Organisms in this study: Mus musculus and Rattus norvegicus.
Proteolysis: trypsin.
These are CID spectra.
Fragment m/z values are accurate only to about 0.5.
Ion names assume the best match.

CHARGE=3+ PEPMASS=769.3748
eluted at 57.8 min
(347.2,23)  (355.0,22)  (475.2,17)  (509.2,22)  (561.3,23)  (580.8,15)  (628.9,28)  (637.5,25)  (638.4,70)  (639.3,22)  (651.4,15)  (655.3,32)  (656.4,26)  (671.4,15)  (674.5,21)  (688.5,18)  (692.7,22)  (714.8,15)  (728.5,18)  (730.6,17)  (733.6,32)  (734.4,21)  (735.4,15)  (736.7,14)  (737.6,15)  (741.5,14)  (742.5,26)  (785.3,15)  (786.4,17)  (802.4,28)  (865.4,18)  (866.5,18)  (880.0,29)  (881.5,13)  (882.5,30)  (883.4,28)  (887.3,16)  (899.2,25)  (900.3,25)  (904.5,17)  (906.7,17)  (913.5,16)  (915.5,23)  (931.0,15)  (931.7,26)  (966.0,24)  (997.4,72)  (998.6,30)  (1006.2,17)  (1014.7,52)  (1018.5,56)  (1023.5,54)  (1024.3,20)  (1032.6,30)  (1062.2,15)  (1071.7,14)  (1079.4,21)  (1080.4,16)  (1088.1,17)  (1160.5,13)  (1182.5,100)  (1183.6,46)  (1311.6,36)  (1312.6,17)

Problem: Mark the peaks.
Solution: 561.3: y5 | 580.8: b10²⁺ | 674.5: y6 | 688.5: b12²⁺ | 802.4: y7 | 880.0: y15²⁺ | 887.3: b8-NH3 | 904.5: b8 | 913.5: y8-H2O | 915.5: y16²⁺ | 931.0: b16²⁺ | 931.7: y8 | 1018.5: y9 | 1023.5: y18²⁺ | 1032.6: b9 | 1071.7: b19-H2O²⁺ | 1088.1: y19²⁺ | 1160.5: b10

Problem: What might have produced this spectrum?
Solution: MEDTAKDLQQQSEQLDSVLK (99%)

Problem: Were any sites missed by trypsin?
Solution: Yes: after K6 (1 in all).

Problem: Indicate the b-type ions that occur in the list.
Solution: b8, b9, b10, b12 and b16.

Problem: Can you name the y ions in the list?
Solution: y5, y6, y7, y8, y9, y15, y16, y18 and y19.